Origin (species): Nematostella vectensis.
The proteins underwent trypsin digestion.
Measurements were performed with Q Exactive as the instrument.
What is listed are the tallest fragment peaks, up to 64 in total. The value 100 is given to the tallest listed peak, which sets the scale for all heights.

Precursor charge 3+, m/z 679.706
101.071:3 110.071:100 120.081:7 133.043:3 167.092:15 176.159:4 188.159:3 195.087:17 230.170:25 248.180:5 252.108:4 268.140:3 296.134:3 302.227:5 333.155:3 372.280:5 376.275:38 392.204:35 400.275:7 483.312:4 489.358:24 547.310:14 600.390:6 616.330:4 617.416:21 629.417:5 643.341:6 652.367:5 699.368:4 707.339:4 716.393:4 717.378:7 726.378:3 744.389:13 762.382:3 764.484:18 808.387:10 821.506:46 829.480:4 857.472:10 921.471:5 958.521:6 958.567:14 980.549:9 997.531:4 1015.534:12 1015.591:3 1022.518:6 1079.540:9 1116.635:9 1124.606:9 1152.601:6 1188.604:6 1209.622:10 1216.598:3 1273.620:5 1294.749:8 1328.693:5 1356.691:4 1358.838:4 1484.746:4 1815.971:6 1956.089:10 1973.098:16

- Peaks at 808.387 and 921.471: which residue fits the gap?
  The gap is 113.084, which matches leucine or isoleucine (L/I), residue mass 113.084.

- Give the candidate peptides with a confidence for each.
  (tmt)-GLM(ox)C(cam)TITGHGFQIK(tmt), 0.99

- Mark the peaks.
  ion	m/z
immonium H	110.071
y5	821.506
y1	376.275
tag ion	230.170
y2	489.358
y3	617.416
y4	764.484
GH internal	195.087
GH-CO internal	167.092
y6	958.567
b3	547.310
b5-CH4SO	744.389
b5	808.387
b10-CH4SO	1209.622
b6-CH4SO	857.472
b8	1079.540
y8	1116.635
b2	400.275
immonium F	120.081
y3-NH3	600.390
b7-CH4SO	958.521
b9-CH4SO	1152.601
b4-CH4SO	643.341
a9	1188.604
b7	1022.518
b10	1273.620
b6	921.471
a2	372.280
GHG internal	252.108
b4	707.339
b11-CH4SO	1356.691
b3-CH4SO	483.312
b12-CH4SO	1484.746
b9	1216.598
immonium Q	101.071
TGH internal	296.134
y7	1015.591
immonium C(cam)	133.043
GFQ internal	333.155